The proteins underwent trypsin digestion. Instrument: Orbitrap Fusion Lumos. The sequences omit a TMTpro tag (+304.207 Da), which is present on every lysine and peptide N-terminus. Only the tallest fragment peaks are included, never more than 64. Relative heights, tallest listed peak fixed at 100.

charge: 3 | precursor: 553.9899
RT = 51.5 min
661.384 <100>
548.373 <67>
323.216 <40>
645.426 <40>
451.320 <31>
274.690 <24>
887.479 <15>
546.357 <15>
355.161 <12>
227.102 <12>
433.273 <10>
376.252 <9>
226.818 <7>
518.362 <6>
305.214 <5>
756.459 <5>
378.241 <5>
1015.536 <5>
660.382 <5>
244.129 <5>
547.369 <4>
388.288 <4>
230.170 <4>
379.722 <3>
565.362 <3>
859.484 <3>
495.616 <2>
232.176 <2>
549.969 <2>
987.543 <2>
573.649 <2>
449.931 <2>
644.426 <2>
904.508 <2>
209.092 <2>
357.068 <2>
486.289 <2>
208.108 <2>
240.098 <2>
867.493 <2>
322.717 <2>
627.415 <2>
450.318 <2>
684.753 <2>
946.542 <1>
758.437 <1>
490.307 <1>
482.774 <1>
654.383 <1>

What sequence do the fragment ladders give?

Neutral mass 1658.948 Da (precursor m/z 553.9899, 3+).

y-ion ladder, read starting at the C-terminus, from H2O plus a proton (19.018):
y1 451.320: +432.302 = K(+304.21)
y2 548.373: +97.053 = P
y3 645.426: +97.053 = P
Intact peptide (MH+) less the final y ion: 1014.53 = residues left unassigned

b series, read from the N-terminus, starting from a proton (1.007):
b1 376.252: +375.245 = A with the terminal +304.21
b2 433.273: +57.021 = G
b3 546.357: +113.084 = L/I
b4 661.384: +115.027 = D
b5 758.437: +97.053 = P
b6 887.479: +129.042 = E
b7 1015.536: +128.057 = Q
Taking water and the last b ion from MH+ leaves 626.41 = residues left unassigned

The peptide matched here is AGLDPEQPPK; its mass is calculated as 1658.949 Da. The ladders do not distinguish L from I.

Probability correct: 0.99
Fragment ions:
y1 451.320
y2 548.373
y2++ 274.690
y3 645.426
y3++ 323.216
b1 376.252
b2 433.273
b3 546.357
b4 661.384
b5 758.437
b6 887.479
b7 1015.536
y3-H2O 627.415
y4-NH3 756.459
a3 518.362
a6 859.484
a7 987.543
int. PE-H2O 209.092
int. PE 227.102
int. PEQ 355.161
whole tag 305.214